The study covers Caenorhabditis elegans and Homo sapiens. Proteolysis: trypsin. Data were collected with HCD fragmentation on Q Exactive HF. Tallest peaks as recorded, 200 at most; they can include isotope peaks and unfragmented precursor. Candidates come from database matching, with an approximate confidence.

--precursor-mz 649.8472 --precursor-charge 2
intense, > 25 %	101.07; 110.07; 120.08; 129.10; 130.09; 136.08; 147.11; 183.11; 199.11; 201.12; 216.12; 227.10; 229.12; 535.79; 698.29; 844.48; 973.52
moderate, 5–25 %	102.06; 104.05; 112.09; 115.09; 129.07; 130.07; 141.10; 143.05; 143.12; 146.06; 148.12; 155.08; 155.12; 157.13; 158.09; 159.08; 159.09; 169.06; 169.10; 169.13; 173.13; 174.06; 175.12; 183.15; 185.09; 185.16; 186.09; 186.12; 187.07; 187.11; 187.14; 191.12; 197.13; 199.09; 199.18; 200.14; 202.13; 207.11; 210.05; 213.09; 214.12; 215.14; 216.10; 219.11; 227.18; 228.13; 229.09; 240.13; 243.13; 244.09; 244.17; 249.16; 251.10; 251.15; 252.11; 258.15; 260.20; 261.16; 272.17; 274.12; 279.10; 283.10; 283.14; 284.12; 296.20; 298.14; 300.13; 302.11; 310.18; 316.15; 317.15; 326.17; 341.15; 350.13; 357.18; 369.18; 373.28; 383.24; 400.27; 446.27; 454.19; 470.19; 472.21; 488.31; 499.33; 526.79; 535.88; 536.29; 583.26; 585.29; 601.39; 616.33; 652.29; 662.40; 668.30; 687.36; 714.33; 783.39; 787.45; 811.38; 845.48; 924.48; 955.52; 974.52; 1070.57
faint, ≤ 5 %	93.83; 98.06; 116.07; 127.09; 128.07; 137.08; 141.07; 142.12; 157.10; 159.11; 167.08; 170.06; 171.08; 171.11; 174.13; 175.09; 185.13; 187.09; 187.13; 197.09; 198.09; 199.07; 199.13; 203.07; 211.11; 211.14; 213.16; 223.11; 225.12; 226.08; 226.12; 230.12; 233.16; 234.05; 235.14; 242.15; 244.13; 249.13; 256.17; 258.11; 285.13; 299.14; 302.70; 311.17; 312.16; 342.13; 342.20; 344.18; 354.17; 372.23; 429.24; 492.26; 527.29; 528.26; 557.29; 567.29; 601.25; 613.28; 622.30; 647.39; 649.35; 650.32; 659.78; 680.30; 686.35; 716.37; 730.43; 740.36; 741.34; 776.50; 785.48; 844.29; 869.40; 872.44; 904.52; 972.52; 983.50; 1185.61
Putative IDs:
1. LDPEGGELDLIK 99%
Molecular formula: C57H95N13O21; Error: +2.5 ppm; Explained intensity: 37%; Protein: Autophagy-related protein 18 (atg-18, O16466); Protein positions: 350-361; Protein's organism: Caenorhabditis elegans; Neutral mass: 1297.680 Da
Fragment assignments: [(535.79, "y10++"), (844.48, "y8+"), (147.11, "y1+"), (201.12, "a2+"), (129.10, "y1-H2O+"), (973.52, "y9+"), (130.09, "y1-NH3+"), (229.12, "b2+"), (698.29, "b7+"), (1070.57, "y10+"), (102.06, "imm(E)"), (536.29, "y10++ 13C"), (260.20, "y2+"), (373.28, "y3+"), (601.39, "y5+"), (955.52, "y9-H2O+"), (845.48, "y8+ 13C"), (811.38, "b8+"), (488.31, "y4+"), (974.52, "y9+ 13C"), (526.79, "y10-H2O++"), (470.19, "int PEGGE"), (284.12, "int PEG"), (787.45, "y7+"), (244.09, "int EGG"), (783.39, "a8+"), (326.17, "b3+"), (341.15, "int PEGG"), (357.18, "int GGEL"), (148.12, "y1+ 13C"), (202.13, "a2+ 13C"), (342.13, "int DPE"), (342.20, "int LDL"), (285.13, "int PEG 13C"), (211.11, "b2-H2O+"), (1185.61, "y11+"), (226.08, "int EGG-H2O"), (730.43, "y6+")]